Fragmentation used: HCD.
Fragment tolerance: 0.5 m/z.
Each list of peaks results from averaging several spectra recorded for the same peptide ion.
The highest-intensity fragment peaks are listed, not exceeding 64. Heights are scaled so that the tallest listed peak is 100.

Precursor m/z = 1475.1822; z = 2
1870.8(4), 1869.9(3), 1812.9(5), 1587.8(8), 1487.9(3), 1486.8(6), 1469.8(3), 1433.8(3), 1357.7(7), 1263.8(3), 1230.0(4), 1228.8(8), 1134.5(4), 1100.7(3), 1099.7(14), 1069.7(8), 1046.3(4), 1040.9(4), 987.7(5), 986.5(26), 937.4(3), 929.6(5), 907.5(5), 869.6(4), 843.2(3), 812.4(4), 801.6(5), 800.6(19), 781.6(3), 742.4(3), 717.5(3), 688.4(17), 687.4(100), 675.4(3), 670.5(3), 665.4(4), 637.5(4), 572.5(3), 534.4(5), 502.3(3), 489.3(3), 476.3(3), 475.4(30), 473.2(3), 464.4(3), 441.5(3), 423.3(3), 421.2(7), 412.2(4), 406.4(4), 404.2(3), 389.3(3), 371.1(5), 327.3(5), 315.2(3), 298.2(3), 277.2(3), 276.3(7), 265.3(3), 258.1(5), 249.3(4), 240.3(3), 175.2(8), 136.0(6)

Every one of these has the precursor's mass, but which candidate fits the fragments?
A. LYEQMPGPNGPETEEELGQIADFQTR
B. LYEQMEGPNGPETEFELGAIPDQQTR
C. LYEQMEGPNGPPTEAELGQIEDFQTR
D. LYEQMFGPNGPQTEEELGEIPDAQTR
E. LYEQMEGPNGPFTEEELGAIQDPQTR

D

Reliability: 0.99
Interpreted peaks: 175.2 y1+, 276.3 y2+, 404.2 y3+, 475.4 y4+, 687.4 y6+, 800.6 y7+, 929.6 y8+, 986.5 y9+, 1099.7 y10+, 1228.8 y11+, 1357.7 y12+, 1486.8 y13+, 1587.8 y14+, 1812.9 y16+, 1869.9 y17+, 1069.7 y20++, 277.2 b2+, 406.4 b3+, 534.4 b4+, 665.4 b5+, 812.4 b6+, 869.6 b7+, 1469.8 y13-NH3+, 249.3 a2+, 637.5 a5+, 136.0 immonium Y, 476.3 y4+ M+1, 688.4 y6+ M+1, 801.6 y7+ M+1, 987.7 y9+ M+1, 1100.7 y10+ M+1, 1230.0 y11+ M+1, 1487.9 y13+ M+1, 1870.8 y17+ M+1